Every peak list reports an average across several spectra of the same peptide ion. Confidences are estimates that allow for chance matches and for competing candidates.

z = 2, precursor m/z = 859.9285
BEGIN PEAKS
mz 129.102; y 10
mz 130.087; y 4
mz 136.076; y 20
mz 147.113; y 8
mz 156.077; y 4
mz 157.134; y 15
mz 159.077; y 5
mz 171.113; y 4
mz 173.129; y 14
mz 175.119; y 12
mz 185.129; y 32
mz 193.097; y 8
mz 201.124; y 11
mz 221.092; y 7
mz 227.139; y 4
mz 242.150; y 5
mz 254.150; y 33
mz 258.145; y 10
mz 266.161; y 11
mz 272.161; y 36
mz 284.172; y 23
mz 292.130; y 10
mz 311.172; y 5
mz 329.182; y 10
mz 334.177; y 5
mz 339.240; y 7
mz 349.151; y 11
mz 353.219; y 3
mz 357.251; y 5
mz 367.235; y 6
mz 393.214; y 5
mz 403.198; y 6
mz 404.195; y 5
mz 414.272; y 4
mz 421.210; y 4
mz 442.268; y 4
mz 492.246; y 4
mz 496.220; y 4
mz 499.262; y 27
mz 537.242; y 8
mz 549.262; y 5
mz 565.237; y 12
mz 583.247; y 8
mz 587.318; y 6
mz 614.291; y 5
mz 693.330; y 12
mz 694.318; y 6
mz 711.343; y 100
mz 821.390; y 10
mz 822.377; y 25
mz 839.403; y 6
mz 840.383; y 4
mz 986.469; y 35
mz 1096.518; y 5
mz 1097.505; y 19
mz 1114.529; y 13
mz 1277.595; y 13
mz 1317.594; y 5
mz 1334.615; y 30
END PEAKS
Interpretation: LASLGYQFQPDSQHK
Probability correct: 0.99
Molecular formula: C77H115N21O24 | Backbone bonds with an ion: 12 of 14 | Organism: Escherichia coli | Stretches of unproven order: L1-A2, S12-Q13
Peak labels: {"y1-H2O": 129.10, "y1-NH3": 130.09, "Imm-Y": 136.08, "y1": 147.11, "a2": 157.13, "int(AS)": 159.08, "int(LG)": 171.11, "int(SL-CO)": 173.13, "b2": 185.13, "int(GY-CO)": 193.10, "int(SL)": 201.12, "int(GY)": 221.09, "b3-H2O": 254.15, "int(SLG)": 258.15, "y2-H2O": 266.16, "b3": 272.16, "y2": 284.17, "int(YQ)": 292.13, "int(ASLG)": 329.18, "int(LGY)": 334.18, "int(GYQ)": 349.15, "b4-H2O": 367.24, "int(QFQ)": 404.20, "a5": 414.27, "int(SLGY)": 421.21, "b5": 442.27, "int(GYQF)": 496.22, "y4": 499.26, "int(PDSQH)": 565.24, "b6-H2O": 587.32, "y5": 614.29, "y6-H2O": 693.33, "y6-NH3": 694.32, "y6": 711.34, "y7-H2O": 821.39, "y7-NH3": 822.38, "y7": 839.40, "y8": 986.47, "y9-H2O": 1096.52, "y9-NH3": 1097.51, "y9": 1114.53, "y10": 1277.60, "y11-NH3": 1317.59, "y11": 1334.62}

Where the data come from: Organism of origin: Escherichia coli. Fragmented by HCD.